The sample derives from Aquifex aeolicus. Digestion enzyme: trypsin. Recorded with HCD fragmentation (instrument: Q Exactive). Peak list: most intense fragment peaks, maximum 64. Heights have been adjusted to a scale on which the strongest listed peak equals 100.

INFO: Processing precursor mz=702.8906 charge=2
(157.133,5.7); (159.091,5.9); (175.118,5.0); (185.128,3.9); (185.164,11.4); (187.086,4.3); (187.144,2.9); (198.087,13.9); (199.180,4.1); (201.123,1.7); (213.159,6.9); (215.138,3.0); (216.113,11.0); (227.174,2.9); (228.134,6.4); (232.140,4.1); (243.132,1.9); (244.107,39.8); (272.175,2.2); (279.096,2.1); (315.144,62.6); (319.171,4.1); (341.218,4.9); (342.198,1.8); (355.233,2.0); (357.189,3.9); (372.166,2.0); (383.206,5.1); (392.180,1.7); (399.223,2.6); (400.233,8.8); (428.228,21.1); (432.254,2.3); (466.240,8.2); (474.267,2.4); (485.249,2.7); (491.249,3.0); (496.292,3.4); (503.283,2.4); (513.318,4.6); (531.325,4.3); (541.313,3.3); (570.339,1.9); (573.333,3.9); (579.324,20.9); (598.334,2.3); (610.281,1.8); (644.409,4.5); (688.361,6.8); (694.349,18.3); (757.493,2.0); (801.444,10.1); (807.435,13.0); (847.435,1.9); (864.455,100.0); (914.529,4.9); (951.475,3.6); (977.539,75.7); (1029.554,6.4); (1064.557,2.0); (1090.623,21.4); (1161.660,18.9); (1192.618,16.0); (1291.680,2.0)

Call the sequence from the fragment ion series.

For precursor m/z 702.8906 and charge 2+: neutral mass 1403.767 Da.

y fragments, read from the C-terminus, starting with one water and one proton (19.018):
y1 175.118: +156.100 = R
y2 232.140: +57.022 = G
y3 319.171: +87.031 = S
y4 466.240: +147.069 = F
y5 579.324: +113.084 = L/I
y6 694.349: +115.025 = D
y7 807.435: +113.086 = L/I
y8 864.455: +57.020 = G
y9 977.539: +113.084 = L/I
y10 1090.623: +113.084 = L/I
y11 1161.660: +71.037 = A
Subtracting the last y ion from MH+: 243.11 = a mass that would fit D + K, or G + W, or R + S

b ions read from the N-terminal end; the starting point is a proton (1.007):
b2 244.107: +243.100 = a mass that would fit D + Q, or E + N, or G + W
b3 315.144: +71.037 = A
b4 428.228: +113.084 = L/I
b5 541.313: +113.085 = L/I
b6 598.334: +57.021 = G

Sequence with mass gaps: [243.100 Da]ALLGLDLFSGR. Read L as L or I.

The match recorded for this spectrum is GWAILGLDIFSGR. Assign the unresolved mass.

GW accounts for the 243.100 gap (calc. 243.101).
The whole peptide comes to 1403.756 Da, against 1403.767 measured.

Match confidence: highly likely, 90%
Annotation: 175.12 [y1], 232.14 [y2], 319.17 [y3], 466.24 [y4], 579.32 [y5], 694.35 [y6], 807.44 [y7], 864.46 [y8], 977.54 [y9], 1090.62 [y10], 1161.66 [y11], 244.11 [b2], 315.14 [b3], 428.23 [b4], 541.31 [b5], 598.33 [b6], 847.44 [y8-NH3], 216.11 [a2], 400.23 [a4], 513.32 [a5], 570.34 [a6], 157.13 [int. AI-CO], 185.13 [int. AI], 199.18 [int. IL-CO], 227.17 [int. IL], 355.23 [int. AILG], 399.22 [int. LGLD], 159.09 [Imm-W]